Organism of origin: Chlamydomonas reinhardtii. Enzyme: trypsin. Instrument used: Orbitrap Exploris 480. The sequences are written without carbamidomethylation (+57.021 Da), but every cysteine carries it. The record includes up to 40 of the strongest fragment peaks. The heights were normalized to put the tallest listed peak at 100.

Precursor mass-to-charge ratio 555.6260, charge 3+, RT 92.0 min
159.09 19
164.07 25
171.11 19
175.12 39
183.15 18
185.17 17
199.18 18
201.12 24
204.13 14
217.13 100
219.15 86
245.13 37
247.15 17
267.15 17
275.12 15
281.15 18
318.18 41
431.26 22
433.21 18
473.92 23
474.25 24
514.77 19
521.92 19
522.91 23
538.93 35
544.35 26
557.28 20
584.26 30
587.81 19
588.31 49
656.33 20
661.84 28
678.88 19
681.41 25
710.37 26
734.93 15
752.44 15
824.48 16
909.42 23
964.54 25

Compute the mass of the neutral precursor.
Computed: 1663.856 Da. Method: (m/z − 1.00728) × 3.

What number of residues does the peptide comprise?
16 amino acid residues.

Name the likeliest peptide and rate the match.
FVPFFGM[+15.9949]AAHLIGGGK
Confidence in the match: 99%

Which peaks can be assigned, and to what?
219.15 [a2] | 318.18 [y4] | 544.35 [y6] | 681.41 [y7] | 431.26 [y5] | 587.81 [y12++] | 247.15 [b2] | 752.44 [y8] | 204.13 [y2]

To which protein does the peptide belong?
SnoaL-like domain-containing protein (CHLRE_02g088500v5, A0A2K3E146), residues 473 to 488.